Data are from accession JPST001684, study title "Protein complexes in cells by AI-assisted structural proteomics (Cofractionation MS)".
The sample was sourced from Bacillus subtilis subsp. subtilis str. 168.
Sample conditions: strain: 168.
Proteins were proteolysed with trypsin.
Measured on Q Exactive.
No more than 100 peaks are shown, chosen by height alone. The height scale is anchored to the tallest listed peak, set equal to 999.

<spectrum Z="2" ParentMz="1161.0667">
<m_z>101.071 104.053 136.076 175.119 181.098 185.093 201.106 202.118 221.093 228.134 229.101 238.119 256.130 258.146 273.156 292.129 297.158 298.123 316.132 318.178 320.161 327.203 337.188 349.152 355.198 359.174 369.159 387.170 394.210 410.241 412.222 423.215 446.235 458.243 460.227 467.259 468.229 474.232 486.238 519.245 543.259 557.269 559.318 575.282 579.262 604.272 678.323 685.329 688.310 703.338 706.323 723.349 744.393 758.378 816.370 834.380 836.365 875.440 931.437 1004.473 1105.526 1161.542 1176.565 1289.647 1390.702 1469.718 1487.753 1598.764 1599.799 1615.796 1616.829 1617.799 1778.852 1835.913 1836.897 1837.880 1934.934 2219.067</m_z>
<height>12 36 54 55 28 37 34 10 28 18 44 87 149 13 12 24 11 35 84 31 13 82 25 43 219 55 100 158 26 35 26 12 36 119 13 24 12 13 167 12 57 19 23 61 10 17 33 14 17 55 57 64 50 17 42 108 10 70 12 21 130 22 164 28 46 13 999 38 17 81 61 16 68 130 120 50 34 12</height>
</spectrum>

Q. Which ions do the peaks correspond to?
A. 175.119 y1 +R; 318.178 y2 +E(me); 446.235 y3 +Q; 559.318 y4 +L; 744.393 y6 +GQ; 875.440 y7 +M; 1004.473 y8 +E; 1105.526 y9 +T; 1176.565 y10 +A; 1289.647 y11 +L; 1390.702 y12 +T; 1487.753 y13 +P; 1615.796 y14 +Q; 1778.852 y15 +Y; 1835.913 y16 +G; 1934.934 y17 +V; 229.101 b2 +MP; 316.132 b3 +S; 387.170 b4 +A; 486.238 b5 +V; 543.259 b6 +G; 706.323 b7 +Y; 834.380 b8 +Q; 931.437 b9 +P; 1469.718 y13-H2O; 1598.764 y14-NH3; 298.123 b3-H2O; 369.159 b4-H2O; 468.229 b5-H2O; 688.310 b7-H2O; 816.370 b8-H2O; 201.106 a2; 359.174 a4; 458.243 a5; 678.323 a7; 185.093 int PS; 221.093 int GY; 228.134 int AVG; 238.119 int PSA-H2O; 256.130 int PSA; 258.146 int SAV; 292.129 int YQ; 320.161 int VGY; 349.152 int GYQ; 355.198 int PSAV; 412.222 int PSAVG; 575.282 int PSAVGY; 101.071 Imm-Q; 104.053 Imm-M; 136.076 Imm-Y

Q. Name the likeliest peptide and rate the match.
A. MPSAVGYQPTLATEMGQLQE(me)R
Confidence: 0.90
Close rivals: none close

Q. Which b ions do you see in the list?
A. b2, b3, b4, b5, b6, b7, b8 and b9.

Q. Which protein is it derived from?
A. ATP synthase subunit beta (atpD, P37809), residues 271 to 291.

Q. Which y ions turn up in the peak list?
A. y1, y2, y3, y4, y6, y7, y8, y9, y10, y11, y12, y13, y14, y15, y16 and y17.

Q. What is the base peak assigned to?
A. That's y13 at m/z 1487.753, in other words the last 13 residues (PTLATEMGQLQER), charge 1+.